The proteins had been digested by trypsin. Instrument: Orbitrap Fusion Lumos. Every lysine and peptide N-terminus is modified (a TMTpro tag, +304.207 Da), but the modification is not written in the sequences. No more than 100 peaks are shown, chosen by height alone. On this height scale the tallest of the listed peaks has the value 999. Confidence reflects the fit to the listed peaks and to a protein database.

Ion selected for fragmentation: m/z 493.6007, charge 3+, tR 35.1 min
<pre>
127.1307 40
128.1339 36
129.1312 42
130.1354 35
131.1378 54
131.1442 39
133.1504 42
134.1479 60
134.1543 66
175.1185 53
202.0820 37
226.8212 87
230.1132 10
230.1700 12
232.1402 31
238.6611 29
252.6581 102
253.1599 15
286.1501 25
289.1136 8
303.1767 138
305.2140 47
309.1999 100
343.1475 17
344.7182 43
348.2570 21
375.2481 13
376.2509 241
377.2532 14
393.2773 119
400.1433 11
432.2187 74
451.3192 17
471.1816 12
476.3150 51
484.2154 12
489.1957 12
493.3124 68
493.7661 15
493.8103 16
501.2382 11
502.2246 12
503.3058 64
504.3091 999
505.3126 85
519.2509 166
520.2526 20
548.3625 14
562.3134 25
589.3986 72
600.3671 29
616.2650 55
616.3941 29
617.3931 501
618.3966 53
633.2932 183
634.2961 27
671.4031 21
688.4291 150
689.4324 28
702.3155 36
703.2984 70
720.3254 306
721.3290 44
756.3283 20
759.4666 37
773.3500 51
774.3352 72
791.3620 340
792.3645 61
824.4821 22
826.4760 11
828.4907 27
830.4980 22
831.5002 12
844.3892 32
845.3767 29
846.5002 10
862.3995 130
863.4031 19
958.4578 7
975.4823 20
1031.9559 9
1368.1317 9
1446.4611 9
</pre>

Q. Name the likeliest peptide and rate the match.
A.
* AQLAASNSEAGR, probability 99%

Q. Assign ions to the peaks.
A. 127.1307 -> tag reporter | 128.1339 -> tag reporter | 129.1312 -> tag reporter | 130.1354 -> tag reporter | 131.1378 -> tag reporter | 131.1442 -> tag reporter | 133.1504 -> tag reporter | 134.1479 -> tag reporter | 134.1543 -> tag reporter | 175.1185 -> y(1) | 202.0820 -> SN internal | 230.1132 -> AAS internal | 232.1402 -> y(2) | 286.1501 -> y(3)-NH3 | 289.1136 -> SNS internal | 303.1767 -> y(3) | 305.2140 -> cleaved tag | 348.2570 -> a(1) | 376.2509 -> b(1) | 377.2532 -> b(1) isotope | 432.2187 -> y(4) | 476.3150 -> a(2) | 501.2382 -> y(5)-H2O | 502.2246 -> y(5)-NH3 | 504.3091 -> b(2) | 505.3126 -> b(2) isotope | 519.2509 -> y(5) | 520.2526 -> y(5) isotope | 589.3986 -> a(3) | 600.3671 -> b(3)-NH3 | 616.2650 -> y(6)-NH3 | 617.3931 -> b(3) | 618.3966 -> b(3) isotope | 633.2932 -> y(6) | 634.2961 -> y(6) isotope | 671.4031 -> b(4)-NH3 | 688.4291 -> b(4) | 689.4324 -> b(4) isotope | 702.3155 -> y(7)-H2O | 703.2984 -> y(7)-NH3 | 720.3254 -> y(7) | 721.3290 -> y(7) isotope | 759.4666 -> b(5) | 773.3500 -> y(8)-H2O | 774.3352 -> y(8)-NH3 | 791.3620 -> y(8) | 792.3645 -> y(8) isotope | 828.4907 -> b(6)-H2O | 844.3892 -> y(9)-H2O | 845.3767 -> y(9)-NH3 | 846.5002 -> b(6) | 862.3995 -> y(9) | 863.4031 -> y(9) isotope | 958.4578 -> y(10)-NH3 | 975.4823 -> y(10)